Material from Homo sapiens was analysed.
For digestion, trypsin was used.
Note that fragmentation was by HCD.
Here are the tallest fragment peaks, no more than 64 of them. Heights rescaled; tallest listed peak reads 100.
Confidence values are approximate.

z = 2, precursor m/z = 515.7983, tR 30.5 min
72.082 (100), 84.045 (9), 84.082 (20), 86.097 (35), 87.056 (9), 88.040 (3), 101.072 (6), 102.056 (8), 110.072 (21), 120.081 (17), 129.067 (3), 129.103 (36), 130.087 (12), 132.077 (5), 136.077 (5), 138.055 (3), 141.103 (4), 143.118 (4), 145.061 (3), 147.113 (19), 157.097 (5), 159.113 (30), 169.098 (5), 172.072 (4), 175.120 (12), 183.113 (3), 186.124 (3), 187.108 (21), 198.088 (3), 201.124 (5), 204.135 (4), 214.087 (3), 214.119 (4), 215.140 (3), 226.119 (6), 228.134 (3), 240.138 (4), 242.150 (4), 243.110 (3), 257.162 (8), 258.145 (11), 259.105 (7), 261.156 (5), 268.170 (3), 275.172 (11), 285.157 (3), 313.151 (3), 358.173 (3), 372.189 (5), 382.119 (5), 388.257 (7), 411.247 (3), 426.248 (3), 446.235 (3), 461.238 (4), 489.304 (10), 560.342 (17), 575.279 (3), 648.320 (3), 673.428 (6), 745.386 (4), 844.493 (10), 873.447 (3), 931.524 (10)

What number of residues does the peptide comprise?
Length: 10 residues.

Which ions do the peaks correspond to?
imm(V) (72.082) | imm(Q-NH3) (84.045) | imm(K-NH3) (84.082) | imm(L/I) (86.097) | imm(N) (87.056) | imm(Q) (101.072) | y_1-H2O (129.103) | y_1-NH3 (130.087) | internal SG (145.061) | y_1 (147.113) | a_2 (159.113) | b_2-H2O (169.098) | internal GN (172.072) | b_2 (187.108) | internal TI (215.140) | b_3-H2O (226.119) | internal NL (228.134) | internal IQ (242.150) | y_2-H2O (257.162) | y_2-NH3 (258.145) | internal SGN (259.105) | y_2 (275.172) | internal GNL (285.157) | b_4 (358.173) | internal SGNL (372.189) | y_3 (388.257) | y_4 (489.304) | y_5 (560.342) | y_6 (673.428) | y_8 (844.493) | y_9 (931.524)

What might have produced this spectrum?
1) VSGNLATIQK | confident, 99%

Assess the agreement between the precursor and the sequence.
The mass error is +0.2 ppm, as the calculated m/z is 515.7982.